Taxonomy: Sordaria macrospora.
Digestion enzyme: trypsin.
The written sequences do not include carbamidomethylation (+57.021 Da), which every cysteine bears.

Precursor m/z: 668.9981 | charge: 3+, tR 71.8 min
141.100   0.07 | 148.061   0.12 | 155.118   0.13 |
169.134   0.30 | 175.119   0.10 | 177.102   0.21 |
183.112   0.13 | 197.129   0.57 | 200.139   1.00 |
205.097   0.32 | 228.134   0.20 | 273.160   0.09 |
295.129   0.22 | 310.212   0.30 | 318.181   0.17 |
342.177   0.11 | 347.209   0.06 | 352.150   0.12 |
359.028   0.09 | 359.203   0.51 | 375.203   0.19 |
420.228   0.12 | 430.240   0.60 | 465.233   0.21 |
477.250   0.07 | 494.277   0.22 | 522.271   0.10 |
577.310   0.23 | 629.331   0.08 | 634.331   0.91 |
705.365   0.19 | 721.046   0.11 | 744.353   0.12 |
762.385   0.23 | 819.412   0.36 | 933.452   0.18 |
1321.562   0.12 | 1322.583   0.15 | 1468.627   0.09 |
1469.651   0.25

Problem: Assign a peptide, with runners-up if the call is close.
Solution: NIPVIFGDDTNGGAGFAPSR, 0.99

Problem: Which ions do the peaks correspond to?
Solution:
- a2, 200.14
- y6, 634.33
- y4, 430.24
- int PV, 197.13
- y3, 359.20
- y9, 819.41
- int FG, 205.10
- int PV-CO, 169.13
- int IPV, 310.21
- y5, 577.31
- y8, 762.39
- int FG-CO, 177.10
- b2, 228.13
- y7, 705.37
- y10, 933.45
- int IFG, 318.18
- y3-NH3, 342.18
- y1, 175.12
- int PVIFGD, 629.33

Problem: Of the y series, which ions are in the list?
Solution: y1, y3, y4, y5, y6, y7, y8, y9 and y10.